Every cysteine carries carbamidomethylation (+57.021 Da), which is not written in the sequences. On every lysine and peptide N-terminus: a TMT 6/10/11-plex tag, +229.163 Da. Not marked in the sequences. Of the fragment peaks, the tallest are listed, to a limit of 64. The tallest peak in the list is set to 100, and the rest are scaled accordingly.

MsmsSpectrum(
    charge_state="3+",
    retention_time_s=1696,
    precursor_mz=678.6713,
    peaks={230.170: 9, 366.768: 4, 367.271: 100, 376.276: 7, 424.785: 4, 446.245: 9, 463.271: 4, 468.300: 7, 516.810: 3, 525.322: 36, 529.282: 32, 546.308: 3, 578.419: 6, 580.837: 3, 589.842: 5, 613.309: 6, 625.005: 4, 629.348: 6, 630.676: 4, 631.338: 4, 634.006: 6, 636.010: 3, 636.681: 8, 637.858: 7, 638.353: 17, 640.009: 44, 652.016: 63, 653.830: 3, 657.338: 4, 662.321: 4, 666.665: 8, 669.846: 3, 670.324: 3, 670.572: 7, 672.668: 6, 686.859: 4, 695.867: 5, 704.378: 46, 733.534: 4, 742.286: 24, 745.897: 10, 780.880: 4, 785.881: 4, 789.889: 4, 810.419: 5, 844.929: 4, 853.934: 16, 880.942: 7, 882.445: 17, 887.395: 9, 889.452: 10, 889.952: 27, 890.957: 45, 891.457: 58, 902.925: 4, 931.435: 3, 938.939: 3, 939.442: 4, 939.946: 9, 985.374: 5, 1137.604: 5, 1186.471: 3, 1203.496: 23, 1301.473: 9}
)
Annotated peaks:
| m/z | ion |
|---|---|
| 376.276 | y1 +K |
| 733.534 | y2 +K |
| 367.271 | y2 2+ |
| 424.785 | y3 2+ +D |
| 468.300 | y4 2+ +S |
| 525.322 | y5 2+ +N |
| 589.842 | y6 2+ +E |
| 704.378 | y8 2+ +DN |
| 446.245 | b2 +SE |
| 742.286 | b4 +T[+79.9663]D |
| 985.374 | b6 +NE |
| 1301.473 | b9 +NSD |
| 516.810 | y5-NH3 2+ |
| 580.837 | y6-H2O 2+ |
| 637.858 | y7-H2O 2+ |
| 638.353 | y7-NH3 2+ |
| 695.867 | y8-NH3 2+ |
| 745.897 | y9-H3PO4 2+ |
| 785.881 | y9-H2O 2+ |
| 810.419 | y10-H3PO4 2+ |
| 529.282 | b3-H3PO4 |
| 887.395 | b6-H3PO4 |
| 1203.496 | b9-H3PO4 |
| 780.880 | b10-H3PO4 2+ |
| 672.668 | p-H2O 3+ |
| 230.170 | whole tag |
What it could be: {"SET[+79.9663]DNENSDKK": "99%"}
Modifications: phosphorylation on T3; Theoretical neutral mass: 2032.9923 Da; Mass error: -0.1 ppm; Share of listed intensity explained: 48%; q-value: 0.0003; Protein: Tetratricopeptide repeat protein, putative (PF3D7_1241900, Q8I510); Location: 188-198; Observed mass: 2032.992 Da

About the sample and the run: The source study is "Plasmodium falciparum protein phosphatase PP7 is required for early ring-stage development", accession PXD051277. The analysed material came from Plasmodium falciparum 3D7. Sample details: strain: 3D7 DiCre PP7-HA:loxP; material: schizonts (saponin-lysed parasite pellet); medium: RPMI 1640 with Albumax II in human erythrocytes; extract: SMOAC phosphopeptide enrichment, basic reversed-phase fractionation; tmt channels: vehicle (DMSO) vs rapamycin-induced PP7 disruption, 5 each; fraction: fraction 4. Protease for the digest: trypsin. Tandem mass spectra were obtained on Orbitrap Eclipse by means of CID fragmentation.